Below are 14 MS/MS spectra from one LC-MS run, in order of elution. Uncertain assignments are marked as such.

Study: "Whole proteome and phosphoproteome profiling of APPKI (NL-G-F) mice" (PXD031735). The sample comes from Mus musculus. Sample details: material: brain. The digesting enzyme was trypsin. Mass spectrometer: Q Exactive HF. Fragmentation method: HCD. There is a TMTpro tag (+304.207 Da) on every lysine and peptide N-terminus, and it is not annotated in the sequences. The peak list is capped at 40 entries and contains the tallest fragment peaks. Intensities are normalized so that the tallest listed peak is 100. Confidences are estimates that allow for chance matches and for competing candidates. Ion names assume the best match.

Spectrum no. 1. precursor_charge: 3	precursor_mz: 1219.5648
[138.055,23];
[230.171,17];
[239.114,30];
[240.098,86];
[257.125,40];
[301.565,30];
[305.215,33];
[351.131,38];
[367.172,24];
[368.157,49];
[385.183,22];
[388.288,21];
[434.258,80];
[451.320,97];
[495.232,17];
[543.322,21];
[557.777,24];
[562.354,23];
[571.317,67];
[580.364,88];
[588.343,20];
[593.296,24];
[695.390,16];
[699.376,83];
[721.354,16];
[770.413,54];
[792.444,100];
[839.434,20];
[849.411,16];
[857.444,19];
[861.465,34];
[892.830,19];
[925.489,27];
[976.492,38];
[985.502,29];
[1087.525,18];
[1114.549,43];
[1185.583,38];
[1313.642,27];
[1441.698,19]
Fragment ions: y1+ at 451.32; y2+ at 580.36; y3+ at 695.39; y4+ at 792.44; b1+ at 434.26; b2+ at 571.32; b3+ at 699.38; b4+ at 770.41; b5+ at 857.44; b6+ at 985.50; b7+ at 1114.55; b7++ at 557.78; b8+ at 1185.58; b8++ at 593.30; b9+ at 1313.64; b10+ at 1441.70; b10++ at 721.35; b12++ at 849.41; y2-H2O+ at 562.35; y5-H3PO4+ at 861.47; y6-H3PO4+ at 976.49; b5-H2O+ at 839.43; a2+ at 543.32; internal-QQ at 257.13; internal-QQQ at 385.18; cleaved tag at 305.22
Assignment: EHQASQEAQQQQQQQGLSDQDS(+79.97)PDEK as its M+1 isotope
Confidence in the match: firm, 99%
Intensity explained: 72%
Organism: Mus musculus
Stretches of unproven order: Q13-S22

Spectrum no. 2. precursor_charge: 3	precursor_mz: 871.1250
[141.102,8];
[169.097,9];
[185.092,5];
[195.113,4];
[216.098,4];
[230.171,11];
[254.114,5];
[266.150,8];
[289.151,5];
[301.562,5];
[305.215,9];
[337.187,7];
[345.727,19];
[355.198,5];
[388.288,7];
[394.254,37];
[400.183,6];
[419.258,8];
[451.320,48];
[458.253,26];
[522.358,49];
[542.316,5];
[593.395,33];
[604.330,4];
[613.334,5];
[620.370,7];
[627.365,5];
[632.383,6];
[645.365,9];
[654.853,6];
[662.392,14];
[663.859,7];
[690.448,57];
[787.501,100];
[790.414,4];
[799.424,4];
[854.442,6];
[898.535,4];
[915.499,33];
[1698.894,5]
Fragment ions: y1+ at 451.32; y2+ at 522.36; y3+ at 593.40; y4+ at 690.45; y4++ at 345.73; y5+ at 787.50; y5++ at 394.25; b1+ at 419.26; b3+ at 662.39; y6-NH3+ at 898.54; b3-NH3+ at 645.37; b6-H3PO4+ at 915.50; b6-H3PO4++ at 458.25; b9-H3PO4++ at 613.33; b10-H3PO4++ at 663.86; b13-H3PO4++ at 799.42; internal-PA-CO at 141.10; internal-PA at 169.10; internal-PS at 185.09; internal-PP at 195.11; internal-NT at 216.10; internal-PPA at 266.15; internal-PPAA at 337.19; internal-NTPS at 400.18; cleaved tag at 305.22
Assignment: NSRPSS(+79.97)PVNTPSSQPPAAK as its M+1 isotope
Confidence in the match: good, 85%
Next best: NSRPS(+79.97)SPVNTPSSQPPAAK as its M+1 isotope, speculative, 15%
The doubt is over which residue is modified.
Intensity explained: 86%
Organism: Mus musculus
Stretches of unproven order: S2-R3, P4-Q14

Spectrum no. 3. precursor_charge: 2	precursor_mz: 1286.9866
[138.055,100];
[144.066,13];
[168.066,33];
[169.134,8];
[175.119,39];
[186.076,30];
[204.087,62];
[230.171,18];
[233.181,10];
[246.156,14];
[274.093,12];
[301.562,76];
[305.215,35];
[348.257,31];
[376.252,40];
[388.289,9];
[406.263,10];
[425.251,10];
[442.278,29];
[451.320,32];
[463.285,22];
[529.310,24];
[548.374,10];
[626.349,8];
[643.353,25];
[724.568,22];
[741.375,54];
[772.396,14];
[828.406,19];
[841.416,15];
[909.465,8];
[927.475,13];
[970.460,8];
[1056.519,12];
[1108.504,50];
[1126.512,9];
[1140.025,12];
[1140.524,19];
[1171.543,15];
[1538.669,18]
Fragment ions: y1+ at 175.12; y2+ at 246.16; y4+ at 442.28; y5+ at 529.31; y6+ at 643.35; y7+ at 772.40; b1+ at 376.25; b2+ at 463.29; b3+ at 626.35; b4+ at 741.38; b5+ at 828.41; b6+ at 927.48; b7+ at 1056.52; b8+ at 1171.54; y4-NH3+ at 425.25; y8-H3PO4+ at 841.42; y9-H3PO4+ at 970.46; b6-H2O+ at 909.47; a1+ at 348.26; cleaved tag at 305.22
Assignment: ASYDSVEDS(+79.97)S(+79.97)ES(+79.97)ENSPVAR
Confidence in the match: firm, 99%
Intensity explained: 44%
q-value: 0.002
Organism: Mus musculus
Stretches of unproven order: S9-S12, P16-V17

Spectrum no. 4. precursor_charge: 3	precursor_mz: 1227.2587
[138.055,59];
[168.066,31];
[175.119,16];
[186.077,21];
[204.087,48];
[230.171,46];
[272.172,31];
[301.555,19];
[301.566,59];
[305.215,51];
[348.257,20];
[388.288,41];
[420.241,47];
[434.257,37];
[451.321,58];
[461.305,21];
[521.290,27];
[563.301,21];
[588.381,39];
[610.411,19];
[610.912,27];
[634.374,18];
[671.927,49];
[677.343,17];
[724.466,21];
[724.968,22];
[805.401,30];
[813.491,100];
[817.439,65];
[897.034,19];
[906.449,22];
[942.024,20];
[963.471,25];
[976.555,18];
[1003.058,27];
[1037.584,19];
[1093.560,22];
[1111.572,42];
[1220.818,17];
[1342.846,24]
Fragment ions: y1+ at 175.12; y2+ at 272.17; b1+ at 434.26; b2+ at 563.30; b3+ at 677.34; b4+ at 805.40; b5+ at 906.45; b6+ at 963.47; cleaved tag at 305.22
Assignment: EENQTGPTTT(+79.97)PS(+79.97)DTQDLDM(+15.99)KKPR as its M+2 isotope
Confidence in the match: speculative, 15%
Next best: EENQTGPT(+79.97)TTPS(+79.97)DTQDLDM(+15.99)KKPR as its M+2 isotope, speculative, 10%; EENQTGPT(+79.97)TT(+79.97)PSDTQDLDM(+15.99)KKPR as its M+2 isotope, speculative, 10%; EENQTGPTT(+79.97)T(+79.97)PSDTQDLDM(+15.99)KKPR as its M+2 isotope, speculative, 10%
The doubt is over which residue is modified.

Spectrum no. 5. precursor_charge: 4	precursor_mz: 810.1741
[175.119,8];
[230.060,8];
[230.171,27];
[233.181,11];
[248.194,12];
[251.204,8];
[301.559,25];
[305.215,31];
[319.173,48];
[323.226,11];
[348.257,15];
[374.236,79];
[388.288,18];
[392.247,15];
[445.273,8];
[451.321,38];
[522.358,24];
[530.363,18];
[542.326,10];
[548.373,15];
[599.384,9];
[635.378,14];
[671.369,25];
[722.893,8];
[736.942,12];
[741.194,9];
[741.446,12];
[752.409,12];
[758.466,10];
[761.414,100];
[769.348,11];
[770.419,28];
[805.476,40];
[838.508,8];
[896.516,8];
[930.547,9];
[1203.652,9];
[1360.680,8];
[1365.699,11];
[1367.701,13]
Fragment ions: y1+ at 451.32; y2+ at 522.36; y5+ at 805.48; b4+ at 769.35; b3-H3PO4+ at 542.33; b4-H3PO4+ at 671.37; b7-H3PO4+ at 1367.70; cleaved tag at 305.22
Assignment: S(+79.97)PAEPKS(+79.97)PATVKS(+79.97)PGEAK
Confidence in the match: fair, 75%
Next best: S(+79.97)PAEPKSPAT(+79.97)VKS(+79.97)PGEAK, speculative, 5%; S(+79.97)PAEPKS(+79.97)PAT(+79.97)VKSPGEAK, speculative, 5%
The doubt is over which residue is modified.
Organism: Mus musculus

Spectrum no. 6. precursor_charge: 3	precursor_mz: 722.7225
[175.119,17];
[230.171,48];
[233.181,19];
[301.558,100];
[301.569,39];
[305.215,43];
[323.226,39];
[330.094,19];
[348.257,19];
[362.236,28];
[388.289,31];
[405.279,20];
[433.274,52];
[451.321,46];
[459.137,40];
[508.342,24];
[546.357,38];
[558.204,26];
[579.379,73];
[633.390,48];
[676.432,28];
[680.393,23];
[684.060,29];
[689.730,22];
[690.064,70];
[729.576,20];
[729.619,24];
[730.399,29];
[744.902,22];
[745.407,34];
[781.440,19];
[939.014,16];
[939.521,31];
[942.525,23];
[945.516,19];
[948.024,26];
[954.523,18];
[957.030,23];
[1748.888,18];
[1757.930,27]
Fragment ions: y1+ at 451.32; y2+ at 508.34; y3+ at 579.38; y5+ at 781.44; b1+ at 362.24; b2+ at 433.27; b3+ at 546.36; b4+ at 633.39; b12-H3PO4++ at 744.90; a2+ at 405.28; prec-H3PO4+++ at 689.73; cleaved tag at 305.22; prec-H3PO4+++ iso1 at 690.06; b12-H3PO4++ iso1 at 745.41
Assignment: GALSSS(+79.97)LRDLSDAGK as its M+1 isotope
Confidence in the match: tentative, 50%
Next best: GALSS(+79.97)SLRDLSDAGK as its M+1 isotope, tentative, 45%
The doubt is over which residue is modified.
Organism: Mus musculus

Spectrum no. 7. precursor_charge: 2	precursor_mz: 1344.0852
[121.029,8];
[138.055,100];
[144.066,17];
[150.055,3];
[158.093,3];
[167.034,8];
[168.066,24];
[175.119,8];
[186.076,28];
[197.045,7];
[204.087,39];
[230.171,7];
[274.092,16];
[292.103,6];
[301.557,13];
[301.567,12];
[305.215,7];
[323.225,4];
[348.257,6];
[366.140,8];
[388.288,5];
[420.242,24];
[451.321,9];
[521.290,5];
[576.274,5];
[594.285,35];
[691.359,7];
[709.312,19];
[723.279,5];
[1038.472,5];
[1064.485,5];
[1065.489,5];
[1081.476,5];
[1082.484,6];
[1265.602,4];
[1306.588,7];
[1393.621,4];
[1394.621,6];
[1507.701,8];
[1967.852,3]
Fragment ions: y1+ at 175.12; y6+ at 594.29; y7+ at 709.31; y11+ at 1081.48; y13+ at 1306.59; y14+ at 1393.62; b1+ at 420.24; b2+ at 521.29; y1-NH3+ at 158.09; y6-H2O+ at 576.27; y19-NH3+ at 1967.85; b4-H3PO4+ at 691.36; cleaved tag at 305.22; y11+ iso1 at 1082.48; y14+ iso1 at 1394.62
Assignment: DTT(+79.97)SFEDISPQGISDDSSTGSR as its M+1 isotope
Confidence in the match: tentative, 40%
Next best: DTTS(+79.97)FEDISPQGISDDSSTGSR as its M+1 isotope, tentative, 40%
The doubt is over which residue is modified.

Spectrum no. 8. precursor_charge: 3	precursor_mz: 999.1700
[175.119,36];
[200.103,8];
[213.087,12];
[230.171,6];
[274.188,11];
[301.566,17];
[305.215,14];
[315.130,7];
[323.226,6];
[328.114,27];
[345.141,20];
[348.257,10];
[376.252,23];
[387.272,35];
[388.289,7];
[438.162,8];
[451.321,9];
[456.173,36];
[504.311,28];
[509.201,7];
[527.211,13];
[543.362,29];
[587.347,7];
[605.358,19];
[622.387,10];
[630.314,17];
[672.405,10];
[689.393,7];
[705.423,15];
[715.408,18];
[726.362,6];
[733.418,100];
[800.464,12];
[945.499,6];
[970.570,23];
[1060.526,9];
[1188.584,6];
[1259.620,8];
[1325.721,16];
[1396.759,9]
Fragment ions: y1+ at 175.12; y2+ at 274.19; y3+ at 387.27; y5+ at 543.36; y6+ at 672.41; y7+ at 800.46; y9+ at 970.57; b1+ at 376.25; b2+ at 504.31; b3+ at 605.36; b4+ at 733.42; b6+ at 945.50; b7+ at 1060.53; b8+ at 1188.58; b9+ at 1259.62; y13-H3PO4+ at 1325.72; y14-H3PO4+ at 1396.76; b3-H2O+ at 587.35; b4-H2O+ at 715.41; a1+ at 348.26; a4+ at 705.42; internal-QA at 200.10; internal-PD at 213.09; internal-DQA at 315.13; internal-PDD at 328.11; internal-QPDD at 456.17; internal-PDDQA at 527.21; cleaved tag at 305.22
Assignment: AQTQPDDQAIQAGS(+79.97)TQGLQEGVLVR as its M+1 isotope
Confidence in the match: tentative, 55%
Next best: AQTQPDDQAIQAGST(+79.97)QGLQEGVLVR as its M+1 isotope, tentative, 45%
The doubt is over which residue is modified.
Organism: Mus musculus

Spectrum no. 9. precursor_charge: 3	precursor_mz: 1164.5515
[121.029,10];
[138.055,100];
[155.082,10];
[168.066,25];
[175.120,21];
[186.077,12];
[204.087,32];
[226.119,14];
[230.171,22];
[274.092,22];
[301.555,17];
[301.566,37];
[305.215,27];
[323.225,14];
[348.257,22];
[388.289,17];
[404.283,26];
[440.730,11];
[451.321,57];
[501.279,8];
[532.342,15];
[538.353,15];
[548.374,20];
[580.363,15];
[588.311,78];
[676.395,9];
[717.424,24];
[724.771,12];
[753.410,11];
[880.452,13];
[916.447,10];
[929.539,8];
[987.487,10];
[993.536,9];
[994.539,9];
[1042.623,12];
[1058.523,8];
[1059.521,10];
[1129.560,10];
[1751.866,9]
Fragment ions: y1+ at 175.12; y5+ at 501.28; y6+ at 588.31; y10+ at 916.45; y11+ at 987.49; y12+ at 1058.52; y13+ at 1129.56; y19+ at 1751.87; cleaved tag at 305.22; y12+ iso1 at 1059.52
Assignment: T(+79.97)SLASLRS(+79.97)EQSNGSVLHEAAAAAADSPAGTR as its M+2 isotope
Confidence in the match: speculative, 10%
Next best: TS(+79.97)LASLRS(+79.97)EQSNGSVLHEAAAAAADSPAGTR as its M+2 isotope, speculative, 10%; T(+79.97)SLASLRSEQS(+79.97)NGSVLHEAAAAAADSPAGTR as its M+2 isotope, speculative, 10%; TS(+79.97)LASLRSEQS(+79.97)NGSVLHEAAAAAADSPAGTR as its M+2 isotope, speculative, 5%
The doubt is over which residue is modified.

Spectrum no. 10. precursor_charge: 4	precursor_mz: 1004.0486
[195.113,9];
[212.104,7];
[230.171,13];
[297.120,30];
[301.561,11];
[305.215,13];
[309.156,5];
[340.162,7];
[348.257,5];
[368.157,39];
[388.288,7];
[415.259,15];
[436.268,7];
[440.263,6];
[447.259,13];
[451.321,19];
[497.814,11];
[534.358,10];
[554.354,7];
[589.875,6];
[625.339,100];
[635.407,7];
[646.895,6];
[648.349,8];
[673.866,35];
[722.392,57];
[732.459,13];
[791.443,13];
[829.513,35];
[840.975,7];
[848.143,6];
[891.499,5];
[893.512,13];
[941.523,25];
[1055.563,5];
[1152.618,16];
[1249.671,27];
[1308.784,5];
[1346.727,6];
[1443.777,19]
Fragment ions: y1+ at 451.32; y5+ at 893.51; y5++ at 447.26; b3++ at 497.81; b4++ at 554.35; b5++ at 589.88; b6++ at 646.90; b9++ at 791.44; b10++ at 840.98; b11++ at 891.50; y2-CH4SO+ at 534.36; y3-CH4SO+ at 635.41; y4-CH4SO+ at 732.46; y5-CH4SO+ at 829.51; y5-CH4SO++ at 415.26; y10-CH4SO+ at 1308.78; cleaved tag at 305.22
Assignment: KQELANSSDVTLPDRPLS(+79.97)PPLTAPPTM(+15.99)K as its M+1 isotope
Confidence in the match: fair, 75%
Next best: KQELANSSDVTLPDRPLSPPLT(+79.97)APPTM(+15.99)K as its M+1 isotope, speculative, 15%
The doubt is over which residue is modified.
Organism: Mus musculus

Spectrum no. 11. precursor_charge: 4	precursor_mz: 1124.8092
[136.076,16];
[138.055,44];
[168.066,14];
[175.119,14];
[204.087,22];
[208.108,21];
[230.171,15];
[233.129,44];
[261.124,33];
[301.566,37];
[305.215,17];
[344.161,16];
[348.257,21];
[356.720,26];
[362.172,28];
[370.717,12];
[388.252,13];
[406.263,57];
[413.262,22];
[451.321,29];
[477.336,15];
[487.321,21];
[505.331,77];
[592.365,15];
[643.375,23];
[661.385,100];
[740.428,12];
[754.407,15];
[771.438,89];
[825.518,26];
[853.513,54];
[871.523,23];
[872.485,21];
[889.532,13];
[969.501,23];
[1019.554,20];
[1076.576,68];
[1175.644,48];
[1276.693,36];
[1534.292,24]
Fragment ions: y1+ at 175.12; y7+ at 771.44; y8+ at 872.49; y9+ at 1019.55; y10+ at 1076.58; y11+ at 1175.64; y12+ at 1276.69; b1+ at 406.26; b2+ at 505.33; b3+ at 592.37; b6+ at 969.50; y7-NH3+ at 754.41; b2-H2O+ at 487.32; b4-H3PO4+ at 661.39; b6-H3PO4+ at 871.52; a2+ at 477.34; internal-PY-CO at 233.13; internal-PY at 261.12; internal-PYT-H2O at 344.16; internal-PYT at 362.17; imm Y at 136.08; cleaved tag at 305.22
Assignment: TVSS(+79.97)PIPYTPSPSSSRPIS(+79.97)PGLSYASHTVGFTPPTSLTR as its M+2 isotope
Confidence in the match: fair, 65%
Next best: TVSS(+79.97)PIPYTPSPSSS(+79.97)RPISPGLSYASHTVGFTPPTSLTR as its M+2 isotope, speculative, 20%
The doubt is over which residue is modified.
Organism: Mus musculus

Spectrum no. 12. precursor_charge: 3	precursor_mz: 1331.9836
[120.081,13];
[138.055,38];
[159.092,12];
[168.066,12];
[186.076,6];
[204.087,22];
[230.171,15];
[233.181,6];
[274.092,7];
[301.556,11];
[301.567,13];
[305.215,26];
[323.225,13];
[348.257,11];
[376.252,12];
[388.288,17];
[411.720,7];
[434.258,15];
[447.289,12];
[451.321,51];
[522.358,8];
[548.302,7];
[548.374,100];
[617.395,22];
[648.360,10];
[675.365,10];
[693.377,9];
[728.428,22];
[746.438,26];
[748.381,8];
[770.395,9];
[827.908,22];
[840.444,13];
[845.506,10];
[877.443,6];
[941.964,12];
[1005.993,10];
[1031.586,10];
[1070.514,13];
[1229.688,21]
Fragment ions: y1+ at 451.32; y2+ at 548.37; b1+ at 434.26; b2+ at 548.30; b4+ at 748.38; b6++ at 648.36; b8++ at 770.40; b9++ at 827.91; b10++ at 877.44; b11++ at 941.96; b12++ at 1005.99; b13++ at 1070.51; y3-H3PO4+ at 617.40; y4-H3PO4+ at 746.44; y5-H3PO4+ at 845.51; y6-H3PO4+ at 1031.59; y8-H3PO4+ at 1229.69; imm W at 159.09; cleaved tag at 305.22
Assignment: ENAEKDEDDVEQELANLDPTWVES(+79.97)PK as its M+1 isotope
Confidence in the match: firm, 99%
Intensity explained: 58%
Organism: Mus musculus
Stretches of unproven order: A3-E4, K5-D6, E7-D8, L14-S24

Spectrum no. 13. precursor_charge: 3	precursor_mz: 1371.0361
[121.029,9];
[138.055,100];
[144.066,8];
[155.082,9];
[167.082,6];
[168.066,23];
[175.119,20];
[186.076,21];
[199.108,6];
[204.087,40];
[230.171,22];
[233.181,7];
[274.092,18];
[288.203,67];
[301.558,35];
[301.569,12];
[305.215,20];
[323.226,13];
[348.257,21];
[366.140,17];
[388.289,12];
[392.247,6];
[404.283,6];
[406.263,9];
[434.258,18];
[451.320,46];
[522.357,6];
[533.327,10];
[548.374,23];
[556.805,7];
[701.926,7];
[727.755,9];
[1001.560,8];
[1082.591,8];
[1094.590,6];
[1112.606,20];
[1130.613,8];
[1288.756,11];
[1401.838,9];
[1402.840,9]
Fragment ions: -
Assignment: no peptide assigned

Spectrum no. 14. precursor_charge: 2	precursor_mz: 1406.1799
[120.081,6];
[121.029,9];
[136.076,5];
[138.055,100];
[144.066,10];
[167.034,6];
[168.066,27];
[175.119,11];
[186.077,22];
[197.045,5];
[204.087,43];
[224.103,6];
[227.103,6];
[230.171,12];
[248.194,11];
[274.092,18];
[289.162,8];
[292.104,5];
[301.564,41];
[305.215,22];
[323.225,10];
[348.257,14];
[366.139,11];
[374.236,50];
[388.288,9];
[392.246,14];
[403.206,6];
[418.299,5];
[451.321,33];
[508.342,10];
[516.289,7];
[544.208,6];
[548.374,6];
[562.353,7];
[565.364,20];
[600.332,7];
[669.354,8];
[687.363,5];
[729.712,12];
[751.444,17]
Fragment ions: y1+ at 451.32; y2+ at 508.34; y3+ at 565.36; y4+ at 751.44; b3-H3PO4+ at 600.33; b4-H3PO4+ at 687.36; cleaved tag at 305.22
Assignment: S(+79.97)PESLSSPAMEDLAMEWGGK as its M+1 isotope
Confidence in the match: fair, 80%